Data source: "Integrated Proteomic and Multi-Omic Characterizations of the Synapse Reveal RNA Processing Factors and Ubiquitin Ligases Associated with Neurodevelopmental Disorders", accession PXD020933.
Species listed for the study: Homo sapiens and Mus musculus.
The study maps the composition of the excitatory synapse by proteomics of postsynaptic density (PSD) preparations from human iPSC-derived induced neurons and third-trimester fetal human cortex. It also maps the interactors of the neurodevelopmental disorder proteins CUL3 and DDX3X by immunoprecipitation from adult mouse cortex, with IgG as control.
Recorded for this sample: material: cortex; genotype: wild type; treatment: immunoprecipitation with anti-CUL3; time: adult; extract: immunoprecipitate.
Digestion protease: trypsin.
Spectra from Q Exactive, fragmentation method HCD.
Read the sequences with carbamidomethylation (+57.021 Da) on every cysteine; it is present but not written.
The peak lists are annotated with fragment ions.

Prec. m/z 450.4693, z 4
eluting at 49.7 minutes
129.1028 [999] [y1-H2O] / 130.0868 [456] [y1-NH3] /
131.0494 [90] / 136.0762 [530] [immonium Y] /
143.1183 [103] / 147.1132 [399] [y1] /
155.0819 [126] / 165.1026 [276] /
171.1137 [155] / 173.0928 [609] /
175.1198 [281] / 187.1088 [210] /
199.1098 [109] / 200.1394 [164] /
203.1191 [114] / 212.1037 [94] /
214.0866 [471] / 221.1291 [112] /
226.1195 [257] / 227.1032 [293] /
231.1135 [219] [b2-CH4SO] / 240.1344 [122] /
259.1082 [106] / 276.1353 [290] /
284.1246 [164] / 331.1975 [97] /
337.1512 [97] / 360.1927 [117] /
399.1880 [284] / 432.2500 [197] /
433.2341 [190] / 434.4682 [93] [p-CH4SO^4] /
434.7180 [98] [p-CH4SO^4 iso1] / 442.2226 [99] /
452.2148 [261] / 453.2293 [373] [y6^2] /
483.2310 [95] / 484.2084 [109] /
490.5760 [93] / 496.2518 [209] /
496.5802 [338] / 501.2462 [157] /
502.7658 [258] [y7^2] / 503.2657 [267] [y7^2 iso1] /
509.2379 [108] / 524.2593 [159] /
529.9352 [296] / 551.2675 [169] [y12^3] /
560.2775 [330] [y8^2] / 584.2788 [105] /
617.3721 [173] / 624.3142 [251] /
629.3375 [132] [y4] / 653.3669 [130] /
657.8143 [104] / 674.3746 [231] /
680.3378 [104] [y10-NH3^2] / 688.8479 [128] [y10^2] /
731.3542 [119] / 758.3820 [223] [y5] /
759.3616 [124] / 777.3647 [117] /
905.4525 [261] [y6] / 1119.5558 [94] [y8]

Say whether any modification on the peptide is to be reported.
Reportable modification: yes; oxidation on M2.

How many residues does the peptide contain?
13 residues in total.

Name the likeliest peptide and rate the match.
FM[Oxidation]QEKDVFERYYK
Posterior probability: 0.95

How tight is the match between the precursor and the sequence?
Calculated m/z: 450.4672; error: +4.7 ppm.

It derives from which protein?
Cullin-3 (CUL3, Q13618, Homo sapiens), residues 421 to 433 (shared; other genes: 2).

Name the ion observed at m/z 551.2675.
m/z 551.2675, ion y12^3, the last 12 residues (MQEKDVFERYYK), charge 3+.